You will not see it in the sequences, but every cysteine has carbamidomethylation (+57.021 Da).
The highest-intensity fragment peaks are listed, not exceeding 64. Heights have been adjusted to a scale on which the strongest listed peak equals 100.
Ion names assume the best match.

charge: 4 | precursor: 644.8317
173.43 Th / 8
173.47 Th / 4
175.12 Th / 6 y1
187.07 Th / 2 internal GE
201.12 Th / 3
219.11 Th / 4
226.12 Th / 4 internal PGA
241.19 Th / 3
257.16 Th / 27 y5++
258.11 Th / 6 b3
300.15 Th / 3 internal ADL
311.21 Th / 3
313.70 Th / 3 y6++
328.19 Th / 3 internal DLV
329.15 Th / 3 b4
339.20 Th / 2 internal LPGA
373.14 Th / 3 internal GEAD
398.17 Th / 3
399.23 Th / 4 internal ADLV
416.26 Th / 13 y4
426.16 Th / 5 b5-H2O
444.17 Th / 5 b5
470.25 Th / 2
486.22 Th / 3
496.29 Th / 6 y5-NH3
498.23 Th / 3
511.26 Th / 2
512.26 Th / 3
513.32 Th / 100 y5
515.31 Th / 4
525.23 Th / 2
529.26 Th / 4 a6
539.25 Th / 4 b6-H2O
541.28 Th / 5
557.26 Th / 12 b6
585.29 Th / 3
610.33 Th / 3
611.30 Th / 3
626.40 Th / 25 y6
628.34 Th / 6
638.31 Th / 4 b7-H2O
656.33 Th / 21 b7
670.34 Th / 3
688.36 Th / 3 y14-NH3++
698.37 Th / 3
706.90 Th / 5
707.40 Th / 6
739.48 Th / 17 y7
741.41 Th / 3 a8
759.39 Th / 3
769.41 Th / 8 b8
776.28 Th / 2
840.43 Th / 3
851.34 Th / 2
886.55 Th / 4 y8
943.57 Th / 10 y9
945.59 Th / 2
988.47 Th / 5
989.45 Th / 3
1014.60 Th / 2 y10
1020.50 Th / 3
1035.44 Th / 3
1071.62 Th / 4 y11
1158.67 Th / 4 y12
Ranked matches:
#1 AGEADLVIAGGTESM(ox)SGAGFILPGAIR	99%
Modifications: oxidation on M15
Molecular formula: C111H182N30O38S
Share of listed intensity explained: 75%
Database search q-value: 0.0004
Protein match: Acetyl-CoA C-acetyltransferase (atoB, D5RE94)
Precursor neutral mass: 2575.298 Da
Residues the ladder does not order: A1-E3, A9-M15, G24-I26

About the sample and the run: Sample organism: Fusobacterium nucleatum subsp. nucleatum ATCC 23726. Sample conditions: strain: ATCC 23726. Enzyme: trypsin. Acquisition: HCD on Orbitrap Fusion.